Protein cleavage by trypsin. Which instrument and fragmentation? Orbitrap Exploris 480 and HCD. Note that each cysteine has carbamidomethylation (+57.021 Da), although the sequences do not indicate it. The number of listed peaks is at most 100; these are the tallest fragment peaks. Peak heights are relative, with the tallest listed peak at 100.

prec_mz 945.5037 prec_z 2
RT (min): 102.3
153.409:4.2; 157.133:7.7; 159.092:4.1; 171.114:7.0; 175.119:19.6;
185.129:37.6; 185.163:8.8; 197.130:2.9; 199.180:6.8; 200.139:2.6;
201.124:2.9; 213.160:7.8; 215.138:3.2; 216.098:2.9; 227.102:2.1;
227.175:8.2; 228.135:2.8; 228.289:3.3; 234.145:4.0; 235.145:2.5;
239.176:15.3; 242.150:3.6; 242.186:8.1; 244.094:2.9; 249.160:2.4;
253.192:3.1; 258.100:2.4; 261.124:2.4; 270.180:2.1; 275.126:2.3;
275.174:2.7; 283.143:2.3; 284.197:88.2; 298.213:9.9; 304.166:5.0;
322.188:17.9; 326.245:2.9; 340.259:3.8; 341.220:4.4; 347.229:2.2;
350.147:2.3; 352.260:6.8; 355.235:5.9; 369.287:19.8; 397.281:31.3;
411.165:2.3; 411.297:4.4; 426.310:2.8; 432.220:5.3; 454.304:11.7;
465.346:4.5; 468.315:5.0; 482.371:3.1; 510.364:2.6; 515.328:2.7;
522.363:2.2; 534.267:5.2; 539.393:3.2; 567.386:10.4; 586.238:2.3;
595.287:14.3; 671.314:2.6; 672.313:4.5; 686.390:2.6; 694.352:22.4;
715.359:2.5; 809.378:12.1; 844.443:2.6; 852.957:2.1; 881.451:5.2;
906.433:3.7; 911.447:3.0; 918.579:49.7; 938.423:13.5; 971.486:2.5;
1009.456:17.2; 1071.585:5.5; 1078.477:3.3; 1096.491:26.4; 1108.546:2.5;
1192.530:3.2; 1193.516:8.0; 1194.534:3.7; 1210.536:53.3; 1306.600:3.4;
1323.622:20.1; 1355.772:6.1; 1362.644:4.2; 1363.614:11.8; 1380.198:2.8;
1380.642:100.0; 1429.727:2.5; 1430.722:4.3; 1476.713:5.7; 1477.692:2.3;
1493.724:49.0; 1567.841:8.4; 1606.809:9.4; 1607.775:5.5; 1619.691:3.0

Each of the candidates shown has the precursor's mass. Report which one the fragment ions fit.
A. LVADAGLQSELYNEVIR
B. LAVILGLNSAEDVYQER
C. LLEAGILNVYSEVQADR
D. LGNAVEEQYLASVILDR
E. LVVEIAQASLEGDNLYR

B, namely LAVILGLNSAEDVYQER. Matched b and y ion counts: 4 for A, 19 for B, 2 for C, 2 for D and 2 for E.

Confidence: very high
Interpreted peaks:
m/z 1380.642: y12
m/z 284.197: b3
m/z 1210.536: y10
m/z 1493.724: y13
m/z 185.129: b2
m/z 397.281: b4
m/z 1096.491: y9
m/z 694.352: y5
m/z 1323.622: y11
m/z 369.287: a4
m/z 175.119: y1
m/z 1009.456: y8
m/z 595.287: y4
m/z 938.423: y7
m/z 809.378: y6
m/z 1363.614: y12-NH3
m/z 567.386: b6
m/z 1606.809: y14
m/z 227.175: IL internal
m/z 1193.516: y10-NH3
m/z 213.160: VI internal
m/z 157.133: a2
m/z 171.114: AV internal
m/z 199.180: IL-CO internal
m/z 432.220: y3
m/z 304.166: y2
m/z 1306.600: y11-NH3
m/z 1078.477: y9-H2O
m/z 1192.530: y10-H2O
m/z 539.393: a6
m/z 482.371: a5
m/z 326.245: VIL internal
m/z 228.135: LN internal
m/z 510.364: b5
m/z 200.139: LN-CO internal
m/z 844.443: y15-H2O++